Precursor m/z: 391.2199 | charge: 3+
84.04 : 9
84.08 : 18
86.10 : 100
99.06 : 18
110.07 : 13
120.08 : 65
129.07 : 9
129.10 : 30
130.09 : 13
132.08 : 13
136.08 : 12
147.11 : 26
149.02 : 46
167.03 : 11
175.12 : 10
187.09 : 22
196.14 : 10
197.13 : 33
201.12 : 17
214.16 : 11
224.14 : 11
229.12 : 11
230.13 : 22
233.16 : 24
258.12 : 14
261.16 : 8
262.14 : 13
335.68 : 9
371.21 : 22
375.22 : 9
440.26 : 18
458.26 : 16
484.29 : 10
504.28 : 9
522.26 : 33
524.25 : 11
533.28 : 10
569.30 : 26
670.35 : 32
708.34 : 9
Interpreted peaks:
147.11,y(1) +K
569.30,y(5)
670.35,y(6) +T
335.68,y(6)^2+
129.10,y(1)-18
130.09,y(1)-17
224.14,b(2)-18
371.21,b(3)-18
484.29,b(4)-18
214.16,a(2)
233.16,int(IF-28)
261.16,int(IF)
84.04,Imm-E-18
84.08,Imm-K-17
86.10,Imm-L/I
110.07,Imm-H
120.08,Imm-F
Sequence: QIFLTGEHVK
Confidence: 0.90
PTMs: none; Error: -1.6 ppm; Explained intensity: 53%; Stretches of unproven order: Q1-L4, G6-V9

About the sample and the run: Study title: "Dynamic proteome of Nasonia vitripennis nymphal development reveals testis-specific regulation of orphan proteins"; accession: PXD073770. organism=Nasonia vitripennis. The digest was prepared with trypsin. For these measurements the instrument was Q Exactive HF.